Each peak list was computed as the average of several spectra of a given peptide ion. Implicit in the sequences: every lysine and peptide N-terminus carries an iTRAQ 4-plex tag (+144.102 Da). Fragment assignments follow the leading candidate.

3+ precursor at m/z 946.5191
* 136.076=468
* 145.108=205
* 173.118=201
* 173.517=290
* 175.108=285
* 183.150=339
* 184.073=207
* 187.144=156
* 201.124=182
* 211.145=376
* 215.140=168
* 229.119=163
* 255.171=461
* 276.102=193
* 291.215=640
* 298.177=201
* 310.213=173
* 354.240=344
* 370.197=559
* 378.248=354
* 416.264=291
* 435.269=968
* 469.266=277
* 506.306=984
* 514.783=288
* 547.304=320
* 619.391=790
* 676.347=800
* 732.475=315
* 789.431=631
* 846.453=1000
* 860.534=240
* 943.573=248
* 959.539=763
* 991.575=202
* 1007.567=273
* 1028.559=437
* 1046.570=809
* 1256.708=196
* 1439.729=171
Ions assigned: y1+ +K 291.22 | y2+ +S 378.25 | y3+ +G 435.27 | y4+ +A 506.31 | y5+ +L 619.39 | y6+ +L 732.48 | y7+ +Q 860.53 | y8+ +M(ox) 1007.57 | b3+ +GTL 416.26 | b4+ +M 547.30 | b5+ +E 676.35 | b6+ +L 789.43 | b7+ +G 846.45 | b8+ +I 959.54 | b9+ +S 1046.57 | b11+ +PI 1256.71 | y8-CH4SO+ 943.57 | b9-H2O+ 1028.56 | int PI-CO 183.15 | int TL-CO 187.14 | int IS 201.12 | int PI 211.15 | int TL 215.14 | int M(ox)Q 276.10 | int ISP 298.18 | int PIV 310.21 | intact tag 145.11
Putative peptide: GTLMELGISPIVTSGMVM(ox)QLLAGSK
Chance of being right: 0.55
Close rivals: GTLMELGISPIVTSGM(ox)VMQLLAGSK 0.45

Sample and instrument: organism=Plasmodium falciparum. MS2 fragmentation method: HCD.